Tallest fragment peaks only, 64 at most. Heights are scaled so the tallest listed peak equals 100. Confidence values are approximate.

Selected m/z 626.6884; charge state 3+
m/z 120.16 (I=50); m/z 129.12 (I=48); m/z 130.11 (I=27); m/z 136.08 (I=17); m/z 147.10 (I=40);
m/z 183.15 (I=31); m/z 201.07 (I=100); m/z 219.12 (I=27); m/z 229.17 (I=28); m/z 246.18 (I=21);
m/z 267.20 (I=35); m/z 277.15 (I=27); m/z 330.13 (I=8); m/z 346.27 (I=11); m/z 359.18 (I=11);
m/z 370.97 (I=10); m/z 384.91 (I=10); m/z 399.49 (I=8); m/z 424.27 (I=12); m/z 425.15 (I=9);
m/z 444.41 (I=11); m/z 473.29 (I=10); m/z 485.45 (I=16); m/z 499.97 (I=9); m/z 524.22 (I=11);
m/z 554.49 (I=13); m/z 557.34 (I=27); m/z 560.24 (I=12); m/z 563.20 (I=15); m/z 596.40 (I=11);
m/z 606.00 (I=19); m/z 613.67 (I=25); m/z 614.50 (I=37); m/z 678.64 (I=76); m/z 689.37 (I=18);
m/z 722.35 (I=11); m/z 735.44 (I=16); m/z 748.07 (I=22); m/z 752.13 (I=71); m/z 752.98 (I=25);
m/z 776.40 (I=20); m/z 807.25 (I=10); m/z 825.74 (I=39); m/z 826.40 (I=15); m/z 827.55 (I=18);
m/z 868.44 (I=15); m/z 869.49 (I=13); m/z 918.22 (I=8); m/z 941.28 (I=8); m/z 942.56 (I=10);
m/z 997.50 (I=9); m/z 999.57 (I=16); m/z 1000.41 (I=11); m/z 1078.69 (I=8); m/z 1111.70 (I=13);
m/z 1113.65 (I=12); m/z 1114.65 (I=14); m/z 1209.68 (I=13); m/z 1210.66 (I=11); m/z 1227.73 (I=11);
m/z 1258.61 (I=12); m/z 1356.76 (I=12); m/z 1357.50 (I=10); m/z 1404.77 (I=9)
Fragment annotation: 147.10 y1, 246.18 y2, 359.18 y3, 942.56 y8, 999.57 y9, 1113.65 y10, 557.34 y10^2, 678.64 y12^2, 752.13 y13^2, 825.74 y14^2, 229.17 b2, 129.12 y1-H2O, 201.07 a2, 120.16 Imm-F, 1000.41 y9 isotope
Candidates: {"EVFFELNGQLRSVLVK": 0.99}
Calculated monoisotopic mass: 1877.0411 Da; Precursor error: +1.2 ppm; Bond coverage: 9 of 15; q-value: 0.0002; Precursor neutral mass: 1877.043 Da; Residues the ladder does not order: E1-V2, E5-L6, Q9-V13

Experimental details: The biological material was derived from Xenopus laevis. Sample details: material: egg extract; extract: biotinylated H3.3 N-terminal tail peptide pull-down, streptavidin beads. Proteolytic enzyme: trypsin. MS instrument: Orbitrap Fusion | fragmentation: HCD. Low-resolution MS/MS; allow 0.5 m/z on fragment masses.